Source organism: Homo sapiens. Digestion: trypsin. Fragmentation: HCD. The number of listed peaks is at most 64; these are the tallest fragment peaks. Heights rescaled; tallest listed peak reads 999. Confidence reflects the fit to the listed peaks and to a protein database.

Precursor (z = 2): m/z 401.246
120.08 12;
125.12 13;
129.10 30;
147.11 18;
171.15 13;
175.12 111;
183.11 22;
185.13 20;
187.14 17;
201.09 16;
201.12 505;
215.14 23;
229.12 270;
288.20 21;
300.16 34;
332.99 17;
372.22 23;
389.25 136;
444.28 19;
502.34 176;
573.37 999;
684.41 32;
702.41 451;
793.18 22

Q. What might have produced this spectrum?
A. VEALTLR
Conf.: 99%

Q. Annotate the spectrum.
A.
| m/z | ion |
|---|---|
| 175.12 | y(1)+ |
| 288.20 | y(2)+ |
| 389.25 | y(3)+ |
| 502.34 | y(4)+ |
| 573.37 | y(5)+ |
| 702.41 | y(6)+ |
| 229.12 | b(2)+ |
| 300.16 | b(3)+ |
| 372.22 | y(3)-NH3+ |
| 684.41 | y(6)-H2O+ |
| 201.12 | a(2)+ |
| 185.13 | int. AL |
| 187.14 | int. LT-CO |
| 215.14 | int. LT |

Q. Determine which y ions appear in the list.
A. y1, y2, y3, y4, y5 and y6.

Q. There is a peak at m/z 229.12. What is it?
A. The signal at m/z 229.12 is annotated b(2)+: the first 2 residues (VE), charge 1+.

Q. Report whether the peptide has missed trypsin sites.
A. No site was missed.

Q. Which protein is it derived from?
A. GPI-anchor transamidase component GPAA1 (GPAA1, O43292), residues 314 to 320.